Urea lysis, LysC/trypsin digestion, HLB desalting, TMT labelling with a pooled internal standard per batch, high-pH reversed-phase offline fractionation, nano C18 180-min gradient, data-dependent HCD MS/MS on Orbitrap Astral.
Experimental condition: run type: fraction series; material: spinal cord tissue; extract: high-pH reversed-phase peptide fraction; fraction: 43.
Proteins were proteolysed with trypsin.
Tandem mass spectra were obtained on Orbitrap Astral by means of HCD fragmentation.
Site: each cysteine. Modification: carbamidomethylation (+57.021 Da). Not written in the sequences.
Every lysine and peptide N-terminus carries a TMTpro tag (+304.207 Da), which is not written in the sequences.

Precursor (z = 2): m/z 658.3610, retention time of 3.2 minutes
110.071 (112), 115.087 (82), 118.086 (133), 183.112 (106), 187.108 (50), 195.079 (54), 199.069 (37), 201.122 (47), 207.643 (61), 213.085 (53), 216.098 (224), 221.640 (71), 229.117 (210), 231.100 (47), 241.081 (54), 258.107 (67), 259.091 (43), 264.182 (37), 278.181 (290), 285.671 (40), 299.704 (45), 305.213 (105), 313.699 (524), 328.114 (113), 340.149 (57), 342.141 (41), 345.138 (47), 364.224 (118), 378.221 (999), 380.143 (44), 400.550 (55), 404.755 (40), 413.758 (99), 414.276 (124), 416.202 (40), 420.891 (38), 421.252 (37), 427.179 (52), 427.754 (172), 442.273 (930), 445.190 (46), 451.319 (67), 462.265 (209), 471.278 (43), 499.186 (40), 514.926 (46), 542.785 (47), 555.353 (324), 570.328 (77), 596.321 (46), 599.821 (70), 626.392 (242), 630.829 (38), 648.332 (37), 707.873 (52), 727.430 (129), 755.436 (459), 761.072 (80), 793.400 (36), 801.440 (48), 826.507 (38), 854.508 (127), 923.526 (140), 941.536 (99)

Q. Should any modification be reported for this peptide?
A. The answer is no.

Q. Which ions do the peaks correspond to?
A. 118.086 y1, 442.273 b1, 555.353 b2, 626.392 b3, 755.436 b4, 378.221 b4++, 854.508 b5, 427.754 b5++, 941.536 b6, 471.278 b6++, 599.821 b8++, 229.117 y2-H2O, 445.190 y4-NH3, 923.526 b6-H2O, 462.265 b6-H2O++, 414.276 a1, 826.507 a5, 187.108 int. VS, 216.098 int. SQ, 258.107 int. QE, 345.138 int. SQE, 110.071 imm H, 305.213 intact tag

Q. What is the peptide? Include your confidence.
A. {"HIAEVSQEV": "99%"}